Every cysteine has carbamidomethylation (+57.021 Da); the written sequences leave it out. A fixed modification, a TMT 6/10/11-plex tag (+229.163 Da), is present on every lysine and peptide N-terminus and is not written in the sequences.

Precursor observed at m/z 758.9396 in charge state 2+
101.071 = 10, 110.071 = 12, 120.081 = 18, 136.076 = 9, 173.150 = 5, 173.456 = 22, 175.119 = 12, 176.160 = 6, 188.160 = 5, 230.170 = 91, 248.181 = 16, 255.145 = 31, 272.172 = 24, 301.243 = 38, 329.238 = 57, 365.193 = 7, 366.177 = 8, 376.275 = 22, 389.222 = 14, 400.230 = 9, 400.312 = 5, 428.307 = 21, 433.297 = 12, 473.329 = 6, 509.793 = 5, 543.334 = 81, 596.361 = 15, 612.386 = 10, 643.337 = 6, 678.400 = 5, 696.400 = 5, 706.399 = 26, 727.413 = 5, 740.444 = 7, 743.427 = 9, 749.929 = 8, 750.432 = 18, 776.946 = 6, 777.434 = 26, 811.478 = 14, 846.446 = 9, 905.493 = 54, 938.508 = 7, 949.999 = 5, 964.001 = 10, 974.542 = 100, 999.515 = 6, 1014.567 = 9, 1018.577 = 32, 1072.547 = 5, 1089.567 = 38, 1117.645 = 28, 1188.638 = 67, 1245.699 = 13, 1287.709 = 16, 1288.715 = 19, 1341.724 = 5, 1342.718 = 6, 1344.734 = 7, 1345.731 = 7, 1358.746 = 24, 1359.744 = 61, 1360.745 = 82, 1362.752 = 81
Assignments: imm. Q (101.071), imm. Y (136.076), y_1 (175.119), whole tag (230.170), y_2-NH3 (255.145), y_2 (272.172), a_1 (301.243), b_1 (329.238), y_3 (400.230), a_2 (400.312), b_2 (428.307), b_3 (543.334), y_5 (612.386), a_4 (678.400), b_4 (706.399), y_6 (740.444), p-H2O²⁺ (749.929), p-NH3²⁺ (750.432), b_5 (777.434), y_7 (811.478), b_6 (905.493), y_8 (974.542), b_7 (1018.577), y_9-NH3 (1072.547), y_9 (1089.567), b_8 (1117.645), y_10 (1188.638), b_9 (1245.699)
Candidate sequences:
  VVDYAQLVQPR (0.99)
PTMs: only the fixed ones
Monoisotopic mass: 1515.8612 Da
Precursor error: +2.3 ppm
Share of listed intensity explained: 60%
Bonds covered: 10 of 10
From protein: Adenylate kinase 9 (AK9, Q5TCS8)
Location: 419-429
Neutral mass: 1515.865 Da

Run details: The biological source of the sample is Homo sapiens. Recorded for this sample: material: sperm from semen; clinical group: normal. Proteins were proteolysed with trypsin. For these measurements the instrument was Orbitrap Fusion and fragmentation was done by HCD.